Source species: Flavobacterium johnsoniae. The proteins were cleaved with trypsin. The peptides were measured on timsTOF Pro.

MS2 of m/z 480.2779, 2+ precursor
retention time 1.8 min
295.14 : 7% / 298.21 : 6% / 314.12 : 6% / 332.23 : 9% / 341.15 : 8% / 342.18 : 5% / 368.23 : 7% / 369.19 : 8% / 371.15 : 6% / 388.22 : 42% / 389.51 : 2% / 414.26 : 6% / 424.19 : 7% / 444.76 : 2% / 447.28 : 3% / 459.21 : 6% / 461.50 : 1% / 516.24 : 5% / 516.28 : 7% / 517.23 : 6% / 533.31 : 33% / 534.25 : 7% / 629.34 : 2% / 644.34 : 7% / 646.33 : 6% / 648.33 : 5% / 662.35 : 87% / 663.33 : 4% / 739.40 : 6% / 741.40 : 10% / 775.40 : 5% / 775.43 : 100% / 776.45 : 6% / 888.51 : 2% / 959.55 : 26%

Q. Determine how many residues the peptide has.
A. The peptide has 9 residues.

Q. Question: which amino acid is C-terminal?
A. Lysine, written K.

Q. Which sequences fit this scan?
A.
#1 AILESNKGK, probability 0.99

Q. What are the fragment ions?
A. 775.43 (y7), 662.35 (y6), 388.22 (y7^2), 533.31 (y5), 959.55 (p), 332.23 (y3), 516.28 (y5-17), 644.34 (y6-18), 739.40 (b7-17), 298.21 (b3), 444.76 (y8^2), 888.51 (y8)

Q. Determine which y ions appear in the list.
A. y3, y5, y6, y7 and y8.

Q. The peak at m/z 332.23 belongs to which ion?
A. m/z 332.23 represents y3, namely the last 3 residues (KGK), charge 1+.

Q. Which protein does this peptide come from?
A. Zinc metalloprotease (Fjoh_1159, A5FKS9), residues 257 to 265.